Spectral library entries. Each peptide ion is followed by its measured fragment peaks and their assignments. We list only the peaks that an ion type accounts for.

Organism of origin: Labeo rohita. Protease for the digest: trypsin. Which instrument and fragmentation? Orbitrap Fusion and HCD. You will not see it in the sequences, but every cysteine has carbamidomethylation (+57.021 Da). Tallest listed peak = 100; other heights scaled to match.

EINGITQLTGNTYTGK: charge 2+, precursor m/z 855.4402
129.101 (23) [y1-H2O]
215.137 (58) [a2]
243.131 (15) [b2]
285.154 (20) [internal ING]
305.180 (18) [y3]
339.164 (26) [b3-H2O]
396.184 (41) [b4-H2O]
414.195 (38) [b4]
740.348 (44) [y7]
841.398 (60) [y8]
954.477 (40) [y9]
1082.548 (20) [y10]
1183.578 (100) [y11]
1353.692 (17) [y13]
Chance of being right: 99%